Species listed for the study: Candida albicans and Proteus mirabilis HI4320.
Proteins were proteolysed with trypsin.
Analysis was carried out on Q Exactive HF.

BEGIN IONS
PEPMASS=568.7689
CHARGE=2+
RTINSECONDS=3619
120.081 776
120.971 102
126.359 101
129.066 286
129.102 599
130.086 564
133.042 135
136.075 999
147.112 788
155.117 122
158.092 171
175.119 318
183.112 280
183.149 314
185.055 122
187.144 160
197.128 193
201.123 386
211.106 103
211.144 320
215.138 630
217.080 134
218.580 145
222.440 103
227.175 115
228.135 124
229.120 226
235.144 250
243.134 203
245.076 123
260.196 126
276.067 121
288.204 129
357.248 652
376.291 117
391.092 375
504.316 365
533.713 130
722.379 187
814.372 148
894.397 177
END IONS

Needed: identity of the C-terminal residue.
Lysine, K.

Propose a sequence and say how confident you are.
LEC[Carbamidomethyl]DDFPIK 99%

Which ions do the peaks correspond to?
mz,ion
120.081,immonium F
129.102,y1-H2O
130.086,y1-NH3
133.042,immonium C(cam)
147.112,y1
215.138,a2
243.134,b2
260.196,y2
357.248,y3
391.092,internal-C[Carbamidomethyl]DD
504.316,y4
894.397,y7

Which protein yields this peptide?
histidine kinase (rssA, B4EYZ4, Proteus mirabilis), residues 302 to 310.

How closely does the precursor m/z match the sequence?
Calculation gives m/z 568.7683, hence an error of +1.1 ppm.

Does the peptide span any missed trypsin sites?
None were missed.

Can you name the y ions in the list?
y1, y2, y3, y4 and y7.